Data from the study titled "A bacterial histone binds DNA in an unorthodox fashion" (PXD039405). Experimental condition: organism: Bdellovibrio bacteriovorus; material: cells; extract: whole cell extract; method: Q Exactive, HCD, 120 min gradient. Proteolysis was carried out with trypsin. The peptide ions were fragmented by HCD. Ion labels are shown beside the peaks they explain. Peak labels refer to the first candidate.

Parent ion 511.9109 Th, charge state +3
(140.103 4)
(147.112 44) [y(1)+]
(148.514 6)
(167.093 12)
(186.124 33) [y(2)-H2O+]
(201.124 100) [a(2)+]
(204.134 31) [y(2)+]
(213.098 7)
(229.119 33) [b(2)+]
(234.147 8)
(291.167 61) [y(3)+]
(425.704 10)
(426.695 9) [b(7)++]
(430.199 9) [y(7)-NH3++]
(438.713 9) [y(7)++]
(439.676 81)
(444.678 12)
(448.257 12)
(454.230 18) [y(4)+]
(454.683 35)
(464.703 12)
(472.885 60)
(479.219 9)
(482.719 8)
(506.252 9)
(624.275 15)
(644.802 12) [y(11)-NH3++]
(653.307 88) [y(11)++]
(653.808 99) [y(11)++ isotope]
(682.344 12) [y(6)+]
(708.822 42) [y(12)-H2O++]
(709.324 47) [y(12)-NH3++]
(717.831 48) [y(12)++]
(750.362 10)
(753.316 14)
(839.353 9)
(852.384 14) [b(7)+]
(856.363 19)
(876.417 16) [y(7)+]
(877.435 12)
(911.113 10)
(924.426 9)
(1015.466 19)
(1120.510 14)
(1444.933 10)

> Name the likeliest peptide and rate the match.
VEGKEDH[Carbamidomethyl]EVYSGK
Conf.: strong